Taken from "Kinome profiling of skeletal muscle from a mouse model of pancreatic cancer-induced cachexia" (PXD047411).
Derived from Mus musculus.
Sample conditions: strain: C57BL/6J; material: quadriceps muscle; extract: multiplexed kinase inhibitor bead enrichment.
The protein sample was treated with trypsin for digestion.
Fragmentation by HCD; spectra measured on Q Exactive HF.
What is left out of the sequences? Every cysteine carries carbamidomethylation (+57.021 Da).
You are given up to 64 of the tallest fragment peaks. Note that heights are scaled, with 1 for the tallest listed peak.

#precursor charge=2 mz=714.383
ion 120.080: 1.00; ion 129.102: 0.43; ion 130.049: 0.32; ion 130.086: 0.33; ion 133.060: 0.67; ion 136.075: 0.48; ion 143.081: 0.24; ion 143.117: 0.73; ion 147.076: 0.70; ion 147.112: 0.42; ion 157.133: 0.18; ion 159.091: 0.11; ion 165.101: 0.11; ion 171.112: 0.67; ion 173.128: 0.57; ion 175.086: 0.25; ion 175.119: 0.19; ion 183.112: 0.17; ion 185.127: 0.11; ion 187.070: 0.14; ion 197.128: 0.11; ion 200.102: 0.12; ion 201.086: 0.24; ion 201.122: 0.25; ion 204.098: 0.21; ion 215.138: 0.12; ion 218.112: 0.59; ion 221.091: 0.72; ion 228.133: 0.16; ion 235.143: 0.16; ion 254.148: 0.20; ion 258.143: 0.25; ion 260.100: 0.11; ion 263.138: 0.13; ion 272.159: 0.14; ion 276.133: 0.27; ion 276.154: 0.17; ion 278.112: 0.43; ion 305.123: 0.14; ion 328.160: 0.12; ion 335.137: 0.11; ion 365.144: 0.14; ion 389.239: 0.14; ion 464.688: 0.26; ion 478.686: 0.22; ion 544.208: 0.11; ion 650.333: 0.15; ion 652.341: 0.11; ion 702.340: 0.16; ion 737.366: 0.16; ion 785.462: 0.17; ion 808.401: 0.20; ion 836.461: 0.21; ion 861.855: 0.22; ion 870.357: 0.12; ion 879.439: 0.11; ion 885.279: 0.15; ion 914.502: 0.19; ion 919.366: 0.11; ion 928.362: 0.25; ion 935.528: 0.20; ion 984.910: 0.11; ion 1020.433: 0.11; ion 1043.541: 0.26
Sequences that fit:
  LLGPQNAAAVFQAQ	likely
Observed mass: 1426.751 Da
Annotation:
ion 120.080: 1.00 "imm(F)"; ion 129.102: 0.43 "none"; ion 130.049: 0.32 "y1-NH3+"; ion 130.086: 0.33 "none"; ion 133.060: 0.67 "none"; ion 136.075: 0.48 "none"; ion 143.081: 0.24 "none"; ion 143.117: 0.73 "none"; ion 147.076: 0.70 "y1+"; ion 147.112: 0.42 "none"; ion 157.133: 0.18 "none"; ion 159.091: 0.11 "none"; ion 165.101: 0.11 "none"; ion 171.112: 0.67 "none"; ion 173.128: 0.57 "none"; ion 175.086: 0.25 "none"; ion 175.119: 0.19 "none"; ion 183.112: 0.17 "none"; ion 185.127: 0.11 "none"; ion 187.070: 0.14 "none"; ion 197.128: 0.11 "none"; ion 200.102: 0.12 "y2-H2O+"; ion 201.086: 0.24 "y2-NH3+"; ion 201.122: 0.25 "none"; ion 204.098: 0.21 "none"; ion 215.138: 0.12 "none"; ion 218.112: 0.59 "y2+"; ion 221.091: 0.72 "none"; ion 228.133: 0.16 "none"; ion 235.143: 0.16 "none"; ion 254.148: 0.20 "none"; ion 258.143: 0.25 "none"; ion 260.100: 0.11 "none"; ion 263.138: 0.13 "none"; ion 272.159: 0.14 "none"; ion 276.133: 0.27 "none"; ion 276.154: 0.17 "none"; ion 278.112: 0.43 "none"; ion 305.123: 0.14 "none"; ion 328.160: 0.12 "y3-H2O+"; ion 335.137: 0.11 "none"; ion 365.144: 0.14 "none"; ion 389.239: 0.14 "none"; ion 464.688: 0.26 "none"; ion 478.686: 0.22 "none"; ion 544.208: 0.11 "none"; ion 650.333: 0.15 "none"; ion 652.341: 0.11 "none"; ion 702.340: 0.16 "none"; ion 737.366: 0.16 "none"; ion 785.462: 0.17 "none"; ion 808.401: 0.20 "none"; ion 836.461: 0.21 "b9+"; ion 861.855: 0.22 "none"; ion 870.357: 0.12 "none"; ion 879.439: 0.11 "none"; ion 885.279: 0.15 "none"; ion 914.502: 0.19 "none"; ion 919.366: 0.11 "none"; ion 928.362: 0.25 "none"; ion 935.528: 0.20 "b10+"; ion 984.910: 0.11 "none"; ion 1020.433: 0.11 "none"; ion 1043.541: 0.26 "none"